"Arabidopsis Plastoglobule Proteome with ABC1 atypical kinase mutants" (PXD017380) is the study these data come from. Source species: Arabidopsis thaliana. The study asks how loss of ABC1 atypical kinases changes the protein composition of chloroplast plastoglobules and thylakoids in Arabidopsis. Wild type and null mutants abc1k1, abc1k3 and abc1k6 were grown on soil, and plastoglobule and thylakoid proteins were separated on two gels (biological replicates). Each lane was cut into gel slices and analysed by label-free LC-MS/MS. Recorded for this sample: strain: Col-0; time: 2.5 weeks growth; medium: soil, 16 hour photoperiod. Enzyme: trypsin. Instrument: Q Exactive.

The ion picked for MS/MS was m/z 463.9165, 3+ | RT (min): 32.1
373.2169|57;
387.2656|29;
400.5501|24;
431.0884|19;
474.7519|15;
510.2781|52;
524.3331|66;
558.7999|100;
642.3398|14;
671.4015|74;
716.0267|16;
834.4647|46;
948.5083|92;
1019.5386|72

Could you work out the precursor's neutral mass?
1388.728 Da, i.e. (m/z − 1.00728) × 3.

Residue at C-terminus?
That is arginine (R).

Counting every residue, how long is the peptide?
A total of 12 residues.

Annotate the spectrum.
387.2656 (y3 +VLR), 524.3331 (y4 +H), 671.4015 (y5 +F), 834.4647 (y6 +Y), 948.5083 (y7 +N), 474.7519 (y7^2+), 1019.5386 (y8 +A), 510.2781 (y8^2+), 558.7999 (y9^2+ +P)

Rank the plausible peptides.
1) ATTPANYFHVLR - very high, 99%

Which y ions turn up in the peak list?
y3, y4, y5, y6, y7, y8 and y9.

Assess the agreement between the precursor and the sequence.
The error is +5.5 ppm, given a calculated m/z of 463.9140.